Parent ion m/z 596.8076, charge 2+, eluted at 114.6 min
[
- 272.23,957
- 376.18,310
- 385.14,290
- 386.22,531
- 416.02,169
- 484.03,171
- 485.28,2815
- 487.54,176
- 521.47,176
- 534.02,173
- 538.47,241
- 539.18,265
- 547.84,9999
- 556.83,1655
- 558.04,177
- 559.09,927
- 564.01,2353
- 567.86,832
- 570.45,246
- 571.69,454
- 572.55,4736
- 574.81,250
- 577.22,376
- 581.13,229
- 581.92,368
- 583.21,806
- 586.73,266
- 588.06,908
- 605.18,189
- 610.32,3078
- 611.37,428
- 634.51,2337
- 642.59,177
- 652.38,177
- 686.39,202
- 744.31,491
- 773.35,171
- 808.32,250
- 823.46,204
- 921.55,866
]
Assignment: (tmt)-WS(ph)PQIPR
Reliability: near certain, 99%
Modified residues: a TMT 6/10/11-plex tag on the N-terminus and phosphorylation on S2; Elemental formula: C49[13C]4H83N13[15N]O15P; Monoisotopic mass: 1191.6004 Da; Error: +0.2 ppm; Share of listed intensity explained: 52%; Protein match: Kinase suppressor of Ras 2 (Ksr2, Q3UVC0); Residues: 399-405; Taxon: Mus musculus; Measured neutral mass: 1191.601 Da
Peaks accounted for:
y2	272.23
y3	385.14
b2-H3PO4	485.28
parent-H3PO4++	547.84
b2	583.21
parent-H2O++	588.06
y5	610.32
y5 13C	611.37
b4	808.32
b5-H3PO4	823.46
b5	921.55

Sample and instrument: organism=Mus musculus. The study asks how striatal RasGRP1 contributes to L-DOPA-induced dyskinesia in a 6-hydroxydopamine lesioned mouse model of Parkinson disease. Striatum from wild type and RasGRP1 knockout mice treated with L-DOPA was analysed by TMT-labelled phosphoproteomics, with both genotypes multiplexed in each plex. Sample conditions: material: striatum; treatment: L-DOPA; extract: phosphopeptide enrichment (Fe-NTA). Enzyme: trypsin. MS instrument: Orbitrap Fusion | fragmentation: CID. Low-resolution MS/MS; allow 0.5 m/z on fragment masses.